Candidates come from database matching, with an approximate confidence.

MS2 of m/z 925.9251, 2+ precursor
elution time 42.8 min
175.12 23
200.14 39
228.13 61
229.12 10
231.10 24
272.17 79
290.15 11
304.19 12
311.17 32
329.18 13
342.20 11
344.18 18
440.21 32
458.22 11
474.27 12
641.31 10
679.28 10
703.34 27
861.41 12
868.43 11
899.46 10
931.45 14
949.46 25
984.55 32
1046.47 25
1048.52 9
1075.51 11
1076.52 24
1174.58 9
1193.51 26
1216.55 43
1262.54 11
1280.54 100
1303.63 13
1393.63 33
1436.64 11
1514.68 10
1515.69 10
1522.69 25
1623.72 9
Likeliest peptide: NLTEISM(ox)DEVNDAIDR
Confidence: 0.99
PTMs: oxidation on M7; Calculated mass: 1849.8364 Da; Error: -0.4 ppm; Cleavages seen: 11 of 15; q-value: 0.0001; Source protein: ATP-dependent zinc metalloprotease FtsH 3 (ftsH3, P72991); Precursor neutral mass: 1849.836 Da
Fragment annotation:
175.12  y_1
290.15  y_2
474.27  y_4
703.34  y_6
931.45  y_8
1046.47  y_9
1193.51  y_10
1280.54  y_11
1393.63  y_12
1623.72  y_14
228.13  b_2
329.18  b_3
458.22  b_4
1216.55  y_11-CH4SO
311.17  b_3-H2O
440.21  b_4-H2O
200.14  a_2
229.12  int(EV)
231.10  int(TE)
344.18  int(LTE)

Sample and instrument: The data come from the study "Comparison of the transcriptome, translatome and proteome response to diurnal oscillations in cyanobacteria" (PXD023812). The biological material was derived from Synechocystis sp. PCC 6803 substr. GT-I. Sample conditions: strain: PCC 6803 substrain GT-I; material: cells; medium: BG-11; setting: turbidostat photobioreactor, artificial day-night light regime, 7% CO2. Cleavage enzyme: trypsin. The instrument in this experiment was Q Exactive HF; ions were fragmented by HCD.